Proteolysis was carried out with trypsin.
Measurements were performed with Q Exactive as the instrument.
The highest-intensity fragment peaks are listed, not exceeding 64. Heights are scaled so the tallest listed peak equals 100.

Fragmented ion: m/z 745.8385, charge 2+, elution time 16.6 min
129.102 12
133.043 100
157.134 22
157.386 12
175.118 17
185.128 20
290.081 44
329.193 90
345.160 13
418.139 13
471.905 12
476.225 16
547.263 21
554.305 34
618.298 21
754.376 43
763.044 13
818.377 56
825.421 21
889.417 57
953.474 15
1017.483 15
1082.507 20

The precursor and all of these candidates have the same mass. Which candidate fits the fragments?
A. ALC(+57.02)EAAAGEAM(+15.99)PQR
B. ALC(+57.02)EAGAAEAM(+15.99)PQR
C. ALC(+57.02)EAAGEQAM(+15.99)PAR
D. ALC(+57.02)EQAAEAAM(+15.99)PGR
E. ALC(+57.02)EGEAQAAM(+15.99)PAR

D, that is, ALC(+57.02)EQAAEAAM(+15.99)PGR. Totals of matched b and y ions: 6 for A, 8 for B, 5 for C, 10 for D and 4 for E.

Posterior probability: 99%
Assignments: 133.04 = imm C(cam), 157.13 = a(2)+, 175.12 = y(1)+, 185.13 = b(2)+, 290.08 = internal C(+57.02)E, 329.19 = y(3)+, 345.16 = b(3)+, 418.14 = internal C(+57.02)EQ, 476.23 = y(4)+, 547.26 = y(5)+, 554.31 = y(6)-CH4SO+, 618.30 = y(6)+, 818.38 = y(8)+, 825.42 = y(9)-CH4SO+, 889.42 = y(9)+, 953.47 = y(10)-CH4SO+, 1017.48 = y(10)+